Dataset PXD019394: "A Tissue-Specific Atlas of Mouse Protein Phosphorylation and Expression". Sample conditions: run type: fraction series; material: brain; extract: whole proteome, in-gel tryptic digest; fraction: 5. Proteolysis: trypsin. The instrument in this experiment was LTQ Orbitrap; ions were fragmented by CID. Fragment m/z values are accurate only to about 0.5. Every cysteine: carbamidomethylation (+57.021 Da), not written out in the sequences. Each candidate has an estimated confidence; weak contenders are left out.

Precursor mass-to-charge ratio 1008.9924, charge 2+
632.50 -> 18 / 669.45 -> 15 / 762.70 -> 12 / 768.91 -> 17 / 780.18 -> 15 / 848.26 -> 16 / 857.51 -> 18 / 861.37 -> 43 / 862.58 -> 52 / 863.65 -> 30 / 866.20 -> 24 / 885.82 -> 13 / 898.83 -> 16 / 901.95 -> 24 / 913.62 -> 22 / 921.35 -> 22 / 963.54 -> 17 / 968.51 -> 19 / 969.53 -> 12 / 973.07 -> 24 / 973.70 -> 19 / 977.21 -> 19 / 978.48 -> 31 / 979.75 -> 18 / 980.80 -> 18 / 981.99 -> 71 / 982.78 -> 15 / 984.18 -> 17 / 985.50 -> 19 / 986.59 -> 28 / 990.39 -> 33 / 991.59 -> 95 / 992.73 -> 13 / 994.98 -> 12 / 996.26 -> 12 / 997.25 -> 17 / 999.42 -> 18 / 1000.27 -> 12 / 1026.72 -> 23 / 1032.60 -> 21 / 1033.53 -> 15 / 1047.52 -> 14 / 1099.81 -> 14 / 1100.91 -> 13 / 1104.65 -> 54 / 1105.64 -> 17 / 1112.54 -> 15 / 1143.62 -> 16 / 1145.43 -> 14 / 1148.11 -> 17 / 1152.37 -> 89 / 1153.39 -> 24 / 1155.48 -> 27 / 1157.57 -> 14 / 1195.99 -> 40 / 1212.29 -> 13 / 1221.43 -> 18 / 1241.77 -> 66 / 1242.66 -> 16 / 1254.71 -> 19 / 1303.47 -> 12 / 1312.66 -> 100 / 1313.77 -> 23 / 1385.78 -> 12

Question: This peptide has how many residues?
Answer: The peptide is 17 residues long.

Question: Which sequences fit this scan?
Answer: LTEDFVAHLETELEQSR
Reliability: 0.99
Close rivals: -

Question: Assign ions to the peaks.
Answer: y11 1312.66, y8 991.59, y10 1241.77, y9 1104.65, y7 862.58, y7 isotope 863.65, y11 isotope 1313.77, b9 1026.72, b8 913.62, y5 632.50, y9 isotope 1105.64, y10 isotope 1242.66, y13++ 780.18, y8 isotope 992.73, b12 1385.78

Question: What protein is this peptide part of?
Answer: Ecotropic viral integration site 5 like (Evi5l, H3BKQ3), residues 463 to 479.